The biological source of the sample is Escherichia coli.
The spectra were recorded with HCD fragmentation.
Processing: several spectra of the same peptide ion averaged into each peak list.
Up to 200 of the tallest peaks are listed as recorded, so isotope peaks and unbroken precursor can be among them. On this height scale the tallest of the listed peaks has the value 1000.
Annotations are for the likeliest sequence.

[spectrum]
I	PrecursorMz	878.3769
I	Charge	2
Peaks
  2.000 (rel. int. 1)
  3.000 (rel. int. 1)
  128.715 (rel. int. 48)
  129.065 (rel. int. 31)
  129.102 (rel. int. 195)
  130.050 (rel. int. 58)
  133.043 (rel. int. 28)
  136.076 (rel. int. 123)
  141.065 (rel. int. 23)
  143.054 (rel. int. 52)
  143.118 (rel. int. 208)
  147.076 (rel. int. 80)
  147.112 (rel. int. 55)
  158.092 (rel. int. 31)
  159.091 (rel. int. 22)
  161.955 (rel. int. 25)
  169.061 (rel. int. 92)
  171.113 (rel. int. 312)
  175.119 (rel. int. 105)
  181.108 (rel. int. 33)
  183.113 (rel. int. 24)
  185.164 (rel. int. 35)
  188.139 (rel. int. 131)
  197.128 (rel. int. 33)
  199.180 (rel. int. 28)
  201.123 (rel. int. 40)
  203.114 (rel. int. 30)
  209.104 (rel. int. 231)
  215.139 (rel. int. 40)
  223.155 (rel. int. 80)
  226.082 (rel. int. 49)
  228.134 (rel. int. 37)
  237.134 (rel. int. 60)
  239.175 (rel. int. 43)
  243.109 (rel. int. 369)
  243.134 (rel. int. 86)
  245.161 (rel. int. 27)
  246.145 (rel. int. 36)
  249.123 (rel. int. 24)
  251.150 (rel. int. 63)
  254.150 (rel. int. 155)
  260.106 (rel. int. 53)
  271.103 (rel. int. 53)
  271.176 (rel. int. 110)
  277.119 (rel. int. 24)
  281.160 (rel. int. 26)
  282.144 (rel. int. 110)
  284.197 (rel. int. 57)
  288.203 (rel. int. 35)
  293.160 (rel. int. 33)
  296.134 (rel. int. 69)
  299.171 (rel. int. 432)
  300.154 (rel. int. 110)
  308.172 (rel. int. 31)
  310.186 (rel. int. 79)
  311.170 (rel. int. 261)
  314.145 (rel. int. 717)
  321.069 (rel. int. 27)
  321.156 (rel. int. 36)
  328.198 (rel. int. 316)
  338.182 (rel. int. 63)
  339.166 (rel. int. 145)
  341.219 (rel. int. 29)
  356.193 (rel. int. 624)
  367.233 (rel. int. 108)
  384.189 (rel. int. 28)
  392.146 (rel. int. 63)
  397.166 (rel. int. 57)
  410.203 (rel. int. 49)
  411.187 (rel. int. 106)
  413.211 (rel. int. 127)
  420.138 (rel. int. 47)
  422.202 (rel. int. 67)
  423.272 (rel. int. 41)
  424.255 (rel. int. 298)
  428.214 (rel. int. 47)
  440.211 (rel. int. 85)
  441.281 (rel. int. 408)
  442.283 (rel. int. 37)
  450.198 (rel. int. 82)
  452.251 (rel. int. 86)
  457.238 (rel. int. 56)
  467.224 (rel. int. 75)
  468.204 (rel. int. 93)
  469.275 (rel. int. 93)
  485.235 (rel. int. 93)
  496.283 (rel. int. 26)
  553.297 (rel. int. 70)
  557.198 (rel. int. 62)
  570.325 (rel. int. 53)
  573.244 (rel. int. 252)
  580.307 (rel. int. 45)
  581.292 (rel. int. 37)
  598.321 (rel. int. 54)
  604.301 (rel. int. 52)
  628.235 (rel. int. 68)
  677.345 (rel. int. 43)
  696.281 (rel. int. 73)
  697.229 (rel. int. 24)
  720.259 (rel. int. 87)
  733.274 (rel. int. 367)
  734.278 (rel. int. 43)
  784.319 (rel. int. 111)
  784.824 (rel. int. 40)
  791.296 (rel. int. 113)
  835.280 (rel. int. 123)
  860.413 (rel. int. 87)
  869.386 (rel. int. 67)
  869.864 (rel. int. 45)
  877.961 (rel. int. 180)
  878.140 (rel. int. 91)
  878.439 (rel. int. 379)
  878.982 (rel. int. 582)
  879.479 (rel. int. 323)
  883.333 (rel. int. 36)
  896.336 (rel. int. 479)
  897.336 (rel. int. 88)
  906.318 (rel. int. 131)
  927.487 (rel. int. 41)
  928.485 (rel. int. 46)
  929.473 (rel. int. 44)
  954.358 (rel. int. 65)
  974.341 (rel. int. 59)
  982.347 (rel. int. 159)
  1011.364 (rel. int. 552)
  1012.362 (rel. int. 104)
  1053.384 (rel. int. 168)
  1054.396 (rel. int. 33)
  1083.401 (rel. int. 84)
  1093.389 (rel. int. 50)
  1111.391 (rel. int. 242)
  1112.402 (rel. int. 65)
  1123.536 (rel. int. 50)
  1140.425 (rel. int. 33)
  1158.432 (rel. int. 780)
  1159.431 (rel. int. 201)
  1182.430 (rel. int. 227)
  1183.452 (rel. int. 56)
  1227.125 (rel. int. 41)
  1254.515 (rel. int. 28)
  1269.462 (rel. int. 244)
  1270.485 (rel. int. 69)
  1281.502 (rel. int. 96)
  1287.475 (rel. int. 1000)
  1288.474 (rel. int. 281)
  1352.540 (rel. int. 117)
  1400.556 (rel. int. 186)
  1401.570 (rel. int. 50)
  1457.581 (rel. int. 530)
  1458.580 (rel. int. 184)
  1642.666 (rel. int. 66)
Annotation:
1287.475  y10+
1158.432  y9+
314.145  y3+
356.193  b4+
1011.364  y8+
1457.581  y12+
896.336  y7+
299.171  b3+
441.281  a5+
243.109  internal-GQG
733.274  y6+
328.198  a4+
171.113  b2+
1288.474  y10+ M+1
573.244  y5+
1269.462  y10-H2O+
209.104  internal-HA
143.118  a2+
1159.431  y9+ M+1
1400.556  y11+
1458.580  y12+ M+1
339.166  b4-NH3+
413.211  y4+
136.076  imm. Y
784.319  y13-H2O++
271.176  a3+
300.154  internal-GIE
282.144  b3-NH3+
1012.362  y8+ M+1
469.275  b5+
468.204  internal-C(cam)VHA
897.336  y7+ M+1
860.413  b8+
243.134  internal-IE
452.251  b5-NH3+
296.134  y3-H2O+
1270.485  y10-H2O+ M+1
1642.666  y14+
392.146  internal-EFD
338.182  b4-H2O+
557.198  internal-C(cam)C(cam)VH
237.134  internal-VH
397.166  internal-C(cam)VH
598.321  b6+
570.325  a6+
260.106  internal-C(cam)V
1401.570  y11+ M+1
420.138  internal-C(cam)C(cam)V
428.214  internal-QGIE
580.307  b6-H2O+
869.864  parent-NH3++
734.278  y6+ M+1
784.824  y13-H2O++ M+1
215.139  internal-IE-CO
442.283  a5+ M+1
581.292  b6-NH3+
1140.425  y9-H2O+
181.108  internal-HA-CO
308.172  internal-VHA
133.043  imm. C(cam)
321.069  internal-C(cam)C(cam)
281.160  b3-H2O+
249.123  internal-EF-CO
277.119  internal-EF
Assignment: IGQGIEFDYC(cam)C(cam)VHAS (prob. 98%)
PTMs: carbamidomethylation on C10 and carbamidomethylation on C11
Formula: C75H110N20O25S2
Calculated mass: 1754.7392 Da
Share of listed intensity explained: 61%